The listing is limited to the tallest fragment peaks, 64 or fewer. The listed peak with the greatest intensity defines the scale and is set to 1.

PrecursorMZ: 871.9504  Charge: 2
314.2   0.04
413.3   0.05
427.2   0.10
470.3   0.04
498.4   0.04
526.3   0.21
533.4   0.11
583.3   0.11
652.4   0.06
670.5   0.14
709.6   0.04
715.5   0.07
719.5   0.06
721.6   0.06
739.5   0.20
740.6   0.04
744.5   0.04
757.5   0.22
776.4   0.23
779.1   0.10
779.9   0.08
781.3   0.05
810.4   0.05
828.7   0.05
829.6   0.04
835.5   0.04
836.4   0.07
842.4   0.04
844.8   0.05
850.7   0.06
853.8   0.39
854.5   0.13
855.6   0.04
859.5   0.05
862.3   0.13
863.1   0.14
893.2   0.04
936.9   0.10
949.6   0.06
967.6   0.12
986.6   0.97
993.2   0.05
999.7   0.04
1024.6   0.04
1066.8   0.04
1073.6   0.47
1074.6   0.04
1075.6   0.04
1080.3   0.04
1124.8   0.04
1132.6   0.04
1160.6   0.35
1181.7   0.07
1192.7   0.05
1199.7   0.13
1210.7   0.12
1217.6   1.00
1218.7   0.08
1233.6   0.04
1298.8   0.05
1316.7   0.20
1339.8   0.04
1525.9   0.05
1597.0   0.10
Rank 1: AIELVGSSPIGWEDAAK
Match probability: 0.99
PTMs: none
Bond coverage: 13 of 16
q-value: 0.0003
Assigned peaks:
* 314.2 = b3
* 427.2 = b4
* 498.4 = a5
* 526.3 = b5
* 533.4 = y5
* 583.3 = b6
* 652.4 = b7-H2O
* 670.5 = b7
* 715.5 = y14(2+)
* 719.5 = y6
* 739.5 = b8-H2O
* 740.6 = b8-H2O 13C
* 757.5 = b8
* 776.4 = y7
* 854.5 = b9
* 855.6 = b9 13C
* 863.1 = precursor-H2O(2+)
* 949.6 = b10-H2O
* 967.6 = b10
* 986.6 = y9
* 1024.6 = b11
* 1073.6 = y10
* 1074.6 = y10 13C
* 1160.6 = y11
* 1192.7 = b12-H2O
* 1199.7 = y12-H2O
* 1210.7 = b12
* 1217.6 = y12
* 1218.7 = y12 13C
* 1298.8 = y13-H2O
* 1316.7 = y13
* 1339.8 = b13
* 1525.9 = b15
* 1597.0 = b16

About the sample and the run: Conditions of this sample: run type: fraction series; organism: Methanosaeta and Candidatus Velamenicoccus archaeovorus (enrichment culture); material: cells; medium: methanogenic medium with limonene as carbon source; fraction: gel slice 10. The proteins had been digested by trypsin. Tandem mass spectra were obtained on LTQ Orbitrap Velos by means of CID fragmentation. Fragment tolerance: 0.5 m/z.